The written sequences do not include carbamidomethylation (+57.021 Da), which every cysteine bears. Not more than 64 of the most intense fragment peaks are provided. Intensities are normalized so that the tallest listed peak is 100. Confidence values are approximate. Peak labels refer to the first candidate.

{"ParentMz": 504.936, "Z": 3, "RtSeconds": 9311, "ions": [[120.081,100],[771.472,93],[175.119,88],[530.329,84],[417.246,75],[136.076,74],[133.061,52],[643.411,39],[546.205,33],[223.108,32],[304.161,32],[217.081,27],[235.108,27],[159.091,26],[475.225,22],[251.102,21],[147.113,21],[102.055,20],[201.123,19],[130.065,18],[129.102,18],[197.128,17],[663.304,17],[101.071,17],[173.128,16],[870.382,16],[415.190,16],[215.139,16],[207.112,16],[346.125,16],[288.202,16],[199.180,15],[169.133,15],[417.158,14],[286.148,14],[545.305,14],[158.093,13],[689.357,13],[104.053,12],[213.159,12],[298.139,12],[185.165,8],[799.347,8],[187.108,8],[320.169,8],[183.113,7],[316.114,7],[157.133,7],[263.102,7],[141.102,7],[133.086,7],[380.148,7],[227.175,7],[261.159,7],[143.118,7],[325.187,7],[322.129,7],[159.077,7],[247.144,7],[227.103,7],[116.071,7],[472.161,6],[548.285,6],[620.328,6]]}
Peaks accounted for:
Imm-E 102.055
y(1)-NH3 158.093
internal PV-CO 169.133
y(1) 175.119
internal PV 197.128
internal LL-CO 199.180
b(2) 217.081
internal EP 227.103
internal LL 227.175
y(2)-H2O 286.148
internal AEP 298.139
y(2) 304.161
internal DEA 316.114
internal PVGA 325.187
b(3) 346.125
b(4) 417.158
y(3) 417.246
y(4) 530.329
b(5) 546.205
y(5) 643.411
y(7) 771.472
b(8) 799.347
b(9) 870.382
Call: TDEAEPVGALLLER
Estimated probability: 99%
Modified residues: none; Source protein: Pleckstrin homology domain-containing family J member 1 (PLEKHJ1, Q9NW61); Taxon: Homo sapiens

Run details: Organism of origin: Homo sapiens. Experimental condition: material: colorectal tissue, microdissected cells (FFPE); clinical group: normal mucosa. Digestion was done with trypsin. Fragmentation was done with HCD.